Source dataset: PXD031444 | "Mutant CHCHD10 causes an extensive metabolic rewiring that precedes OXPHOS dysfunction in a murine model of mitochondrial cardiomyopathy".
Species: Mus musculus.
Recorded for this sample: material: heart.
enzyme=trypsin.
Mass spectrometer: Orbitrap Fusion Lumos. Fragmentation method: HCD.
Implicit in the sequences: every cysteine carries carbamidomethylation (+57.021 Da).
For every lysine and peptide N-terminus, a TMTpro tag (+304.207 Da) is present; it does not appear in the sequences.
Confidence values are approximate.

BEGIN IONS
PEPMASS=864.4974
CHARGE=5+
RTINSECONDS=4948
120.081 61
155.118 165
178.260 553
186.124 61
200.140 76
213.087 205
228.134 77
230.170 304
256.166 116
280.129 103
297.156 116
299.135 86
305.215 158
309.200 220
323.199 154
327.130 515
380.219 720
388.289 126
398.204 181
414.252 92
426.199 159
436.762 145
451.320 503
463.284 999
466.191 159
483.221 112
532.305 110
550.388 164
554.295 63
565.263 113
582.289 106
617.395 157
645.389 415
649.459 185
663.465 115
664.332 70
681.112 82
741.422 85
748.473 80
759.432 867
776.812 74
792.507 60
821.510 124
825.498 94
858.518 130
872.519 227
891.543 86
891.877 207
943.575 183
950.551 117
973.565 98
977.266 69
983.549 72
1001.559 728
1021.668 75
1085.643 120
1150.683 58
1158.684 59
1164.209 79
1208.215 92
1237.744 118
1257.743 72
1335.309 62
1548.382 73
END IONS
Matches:
* GM(ox)SLNLEPDNVGVVVFGNDKLIKEGDVVK | 90%
Theoretical neutral mass: 4317.4400 Da
Mass error: +2.4 ppm
Matched intensity: 40%
Bond coverage: 12 of 28
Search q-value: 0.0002
Protein match: ATP synthase F(1) complex subunit alpha, mitochondrial (Atp5f1a, Q03265)
Location: 104-132
Fragment annotation:
| m/z | ion |
|---|---|
| 120.081 | imm(F) |
| 305.215 | intact tag |
| 451.320 | y_1 |
| 532.305 | b_3-CH4SO |
| 550.388 | y_2 |
| 645.389 | b_4-CH4SO |
| 649.459 | y_3 |
| 681.112 | y_10 3+ |
| 748.473 | y_8 2+ |
| 759.432 | b_5-CH4SO |
| 821.510 | y_5 |
| 825.498 | y_14 3+ |
| 858.518 | y_15 3+ |
| 872.519 | b_6-CH4SO |
| 891.543 | y_16 3+ |
| 891.877 | y_16 3+ iso1 |
| 943.575 | y_18 3+ |
| 950.551 | y_6 |
| 1001.559 | b_7-CH4SO |
| 1164.209 | y_13 2+ |
| 1237.744 | y_14 2+ |